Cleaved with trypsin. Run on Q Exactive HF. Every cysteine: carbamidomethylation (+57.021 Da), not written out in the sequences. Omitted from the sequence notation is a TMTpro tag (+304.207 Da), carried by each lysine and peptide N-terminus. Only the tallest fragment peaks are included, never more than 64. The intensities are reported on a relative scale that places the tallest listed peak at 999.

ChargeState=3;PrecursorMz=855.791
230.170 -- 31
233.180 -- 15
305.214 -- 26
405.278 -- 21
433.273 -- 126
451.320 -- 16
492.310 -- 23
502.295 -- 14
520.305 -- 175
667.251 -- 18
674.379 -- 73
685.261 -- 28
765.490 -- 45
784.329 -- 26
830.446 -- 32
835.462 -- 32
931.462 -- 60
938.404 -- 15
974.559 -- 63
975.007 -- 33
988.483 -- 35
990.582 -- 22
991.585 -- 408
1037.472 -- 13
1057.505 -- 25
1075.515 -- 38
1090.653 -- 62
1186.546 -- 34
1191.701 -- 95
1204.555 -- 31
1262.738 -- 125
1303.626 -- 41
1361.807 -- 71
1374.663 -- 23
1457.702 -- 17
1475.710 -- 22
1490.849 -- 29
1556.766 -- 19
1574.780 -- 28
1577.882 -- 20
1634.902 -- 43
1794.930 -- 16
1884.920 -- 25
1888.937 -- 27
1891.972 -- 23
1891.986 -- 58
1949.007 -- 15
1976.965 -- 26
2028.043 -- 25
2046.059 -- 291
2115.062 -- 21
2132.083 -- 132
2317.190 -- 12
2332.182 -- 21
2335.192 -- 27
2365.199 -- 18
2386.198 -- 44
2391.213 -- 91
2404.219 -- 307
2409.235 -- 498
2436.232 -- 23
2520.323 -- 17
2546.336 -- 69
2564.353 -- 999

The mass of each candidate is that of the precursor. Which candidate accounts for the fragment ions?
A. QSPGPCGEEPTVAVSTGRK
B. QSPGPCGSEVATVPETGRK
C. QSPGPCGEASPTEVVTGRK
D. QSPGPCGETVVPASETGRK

(B)
Matched b and y fragment ions: 15 for A, 27 for B, 15 for C and 15 for D.

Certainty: 0.99
Matched peaks: 451.320 y1 +K | 765.490 y4 +TGR | 991.585 y6 +PE | 1090.653 y7 +V | 1191.701 y8 +T | 1262.738 y9 +A | 1361.807 y10 +V | 1490.849 y11 +E | 1577.882 y12 +S | 1634.902 y13 +G | 1794.930 y14 +C | 1891.986 y15 +P | 1949.007 y16 +G | 975.007 y16++ | 2046.059 y17 +P | 433.273 b1 +Q | 520.305 b2 +S | 674.379 b4 +PG | 931.462 b6 +PC | 988.483 b7 +G | 1075.515 b8 +S | 1204.555 b9 +E | 1303.626 b10 +V | 1374.663 b11 +A | 1475.710 b12 +T | 1574.780 b13 +V | 2115.062 b18 | 974.559 y6-NH3 | 2028.043 y17-H2O | 502.295 b2-H2O | 1057.505 b8-H2O | 1186.546 b9-H2O | 1457.702 b12-H2O | 1556.766 b13-H2O | 405.278 a1 | 492.310 a2 | 305.214 intact tag